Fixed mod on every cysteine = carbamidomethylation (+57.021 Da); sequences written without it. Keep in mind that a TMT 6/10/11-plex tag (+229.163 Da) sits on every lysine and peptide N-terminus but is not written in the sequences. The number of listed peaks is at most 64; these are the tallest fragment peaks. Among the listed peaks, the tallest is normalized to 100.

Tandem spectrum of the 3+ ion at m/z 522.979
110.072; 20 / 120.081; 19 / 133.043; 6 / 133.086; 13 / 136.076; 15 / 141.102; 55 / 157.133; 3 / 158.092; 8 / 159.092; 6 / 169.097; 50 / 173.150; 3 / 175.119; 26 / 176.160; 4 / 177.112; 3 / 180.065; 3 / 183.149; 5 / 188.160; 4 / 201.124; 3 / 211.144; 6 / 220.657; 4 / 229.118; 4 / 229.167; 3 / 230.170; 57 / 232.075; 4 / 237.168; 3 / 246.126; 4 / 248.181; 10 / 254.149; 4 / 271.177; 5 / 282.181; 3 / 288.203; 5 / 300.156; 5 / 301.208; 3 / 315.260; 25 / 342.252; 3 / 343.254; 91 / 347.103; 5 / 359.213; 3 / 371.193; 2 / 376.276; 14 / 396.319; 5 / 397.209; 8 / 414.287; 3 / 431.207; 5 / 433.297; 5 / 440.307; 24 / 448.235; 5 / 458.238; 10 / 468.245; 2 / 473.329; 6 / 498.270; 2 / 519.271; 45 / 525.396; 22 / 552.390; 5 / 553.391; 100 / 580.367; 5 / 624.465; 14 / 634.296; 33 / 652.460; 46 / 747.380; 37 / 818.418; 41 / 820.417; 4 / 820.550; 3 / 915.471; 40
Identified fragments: Imm-C(cam) at 133.043 | int. PA-CO at 141.102 | y1-NH3 at 158.092 | int. PA at 169.097 | y1 at 175.119 | int. PL-CO at 183.149 | int. LD-CO at 201.124 | int. PL at 211.144 | int. LD at 229.118 | intact tag at 230.170 | int. AC at 232.075 | y2-NH3 at 271.177 | int. PAL at 282.181 | y2 at 288.203 | int. ALD at 300.156 | a1 at 315.260 | b1 at 343.254 | int. DAC at 347.103 | int. ALDA at 371.193 | int. PALD at 397.209 | y3-NH3 at 431.207 | b2 at 440.307 | y3 at 448.235 | y8 2+ at 458.238 | int. PALDA at 468.245 | y4 at 519.271 | a3 at 525.396 | b3 at 553.391 | a4 at 624.465 | y5 at 634.296 | b4 at 652.460 | y6 at 747.380 | y7 at 818.418 | b6 at 820.550 | y8 at 915.471
Best hit: LPLVPALDACLR
Reliability: 0.99
Modifications: only the fixed ones; Bonds covered: 11 of 11; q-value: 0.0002; Protein match: Sex hormone-binding globulin (SHBG, F6PWN7); Organism: Bos taurus; Observed mass: 1565.915 Da; Residues whose order the peaks leave open: none

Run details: This sample is of Bos taurus origin. BCA protein assay; 35 µg protein reduced (DTT), alkylated (IAA), acetone-precipitated, trypsin-digested; TMT sixplex labelling with pooled internal standard; DDA LC-MS/MS on Q Exactive. Conditions of this sample: material: serum. Peptides were generated by digestion with trypsin. The data come from Q Exactive.